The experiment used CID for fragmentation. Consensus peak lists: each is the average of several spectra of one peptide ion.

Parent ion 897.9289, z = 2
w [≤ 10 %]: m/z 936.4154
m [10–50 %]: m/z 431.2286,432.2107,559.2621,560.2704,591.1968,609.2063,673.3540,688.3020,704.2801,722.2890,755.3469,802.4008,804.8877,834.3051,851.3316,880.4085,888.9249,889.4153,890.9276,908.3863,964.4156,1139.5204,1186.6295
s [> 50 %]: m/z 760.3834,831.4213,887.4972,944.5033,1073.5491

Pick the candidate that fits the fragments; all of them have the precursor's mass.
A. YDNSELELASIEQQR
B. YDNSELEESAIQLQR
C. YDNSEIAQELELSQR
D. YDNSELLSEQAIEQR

A fits best. Number of matched b and y ions: 12 for A, 6 for B, 4 for C and 5 for D.

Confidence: 99%
Ion assignments: 760.3834 (y6), 831.4213 (y7), 944.5033 (y8), 1073.5491 (y9), 560.2704 (y4), 1186.6295 (y10), 722.2890 (b6), 609.2063 (b5), 673.3540 (y5), 964.4156 (b8), 851.3316 (b7), 591.1968 (b5-H2O), 704.2801 (b6-H2O), 834.3051 (b7-NH3), 431.2286 (y3), 936.4154 (a8)